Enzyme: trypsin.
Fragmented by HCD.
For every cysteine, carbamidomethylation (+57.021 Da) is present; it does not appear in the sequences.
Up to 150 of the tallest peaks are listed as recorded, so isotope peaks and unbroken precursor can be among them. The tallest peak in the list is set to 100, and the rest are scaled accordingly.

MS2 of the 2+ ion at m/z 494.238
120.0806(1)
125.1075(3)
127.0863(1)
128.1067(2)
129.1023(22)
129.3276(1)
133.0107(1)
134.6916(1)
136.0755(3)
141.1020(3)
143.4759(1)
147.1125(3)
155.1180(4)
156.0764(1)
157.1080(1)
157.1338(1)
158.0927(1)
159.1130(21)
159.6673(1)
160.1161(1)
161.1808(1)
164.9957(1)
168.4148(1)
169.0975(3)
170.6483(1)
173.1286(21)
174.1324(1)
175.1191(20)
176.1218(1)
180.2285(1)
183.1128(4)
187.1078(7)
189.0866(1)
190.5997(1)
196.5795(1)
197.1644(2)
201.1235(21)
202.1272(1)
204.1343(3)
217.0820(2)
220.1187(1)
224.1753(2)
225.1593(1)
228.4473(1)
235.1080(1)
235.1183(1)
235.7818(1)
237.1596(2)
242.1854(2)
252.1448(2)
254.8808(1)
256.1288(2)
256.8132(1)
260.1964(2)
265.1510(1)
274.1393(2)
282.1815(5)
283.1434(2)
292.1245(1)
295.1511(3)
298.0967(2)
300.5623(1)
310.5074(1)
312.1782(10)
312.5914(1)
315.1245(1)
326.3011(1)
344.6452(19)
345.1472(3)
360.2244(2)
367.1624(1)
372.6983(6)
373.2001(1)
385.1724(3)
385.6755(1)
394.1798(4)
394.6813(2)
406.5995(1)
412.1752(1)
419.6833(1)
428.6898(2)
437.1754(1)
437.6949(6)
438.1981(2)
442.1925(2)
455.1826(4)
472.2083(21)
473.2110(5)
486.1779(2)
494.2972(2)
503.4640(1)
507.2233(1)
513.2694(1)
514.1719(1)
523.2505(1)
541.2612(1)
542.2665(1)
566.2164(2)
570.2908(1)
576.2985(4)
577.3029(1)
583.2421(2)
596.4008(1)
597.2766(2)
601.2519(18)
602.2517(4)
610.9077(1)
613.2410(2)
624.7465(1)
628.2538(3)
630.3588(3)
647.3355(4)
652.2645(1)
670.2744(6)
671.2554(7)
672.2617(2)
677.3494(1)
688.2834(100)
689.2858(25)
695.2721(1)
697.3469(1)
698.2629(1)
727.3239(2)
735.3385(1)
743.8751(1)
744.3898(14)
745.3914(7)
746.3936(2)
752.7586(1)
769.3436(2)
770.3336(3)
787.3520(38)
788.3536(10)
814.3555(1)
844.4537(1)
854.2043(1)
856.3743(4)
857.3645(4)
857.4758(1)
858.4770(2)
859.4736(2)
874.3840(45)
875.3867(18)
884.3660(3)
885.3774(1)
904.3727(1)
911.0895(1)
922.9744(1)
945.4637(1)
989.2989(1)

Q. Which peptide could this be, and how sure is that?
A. LSVSECHR (0.99)

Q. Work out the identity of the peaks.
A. 157.1080 = y1-H2O | 158.0927 = y1-NH3 | 159.1130 = internal SV-CO | 160.1161 = internal SV-CO 13C | 169.0975 = internal SV-H2O | 173.1286 = a2 | 174.1324 = a2 13C | 175.1191 = y1 | 176.1218 = y1 13C | 183.1128 = b2-H2O | 187.1078 = internal SV | 189.0866 = internal SE-CO | 201.1235 = b2 | 202.1272 = b2 13C | 217.0820 = internal SE | 256.1288 = internal SVS-H2O | 274.1393 = internal SVS | 282.1815 = b3-H2O | 292.1245 = y4-H2O++ | 295.1511 = y2-NH3 | 298.0967 = internal CH | 312.1782 = y2 | 344.6452 = y5++ | 345.1472 = y5++ 13C | 385.1724 = y6-H2O++ | 385.6755 = y6-H2O++ 13C | 394.1798 = y6++ | 394.6813 = y6++ 13C | 428.6898 = y7-H2O++ | 437.6949 = y7++ | 438.1981 = y7++ 13C | 455.1826 = y3-NH3 | 472.2083 = y3 | 473.2110 = y3 13C | 514.1719 = internal SECH | 583.2421 = y4-H2O | 601.2519 = y4 | 602.2517 = y4 13C | 670.2744 = y5-H2O | 671.2554 = y5-NH3 | 672.2617 = y5-NH3 13C | 688.2834 = y5 | 689.2858 = y5 13C | 769.3436 = y6-H2O | 787.3520 = y6 | 788.3536 = y6 13C | 856.3743 = y7-H2O | 857.3645 = y7-NH3 | 874.3840 = y7 | 875.3867 = y7 13C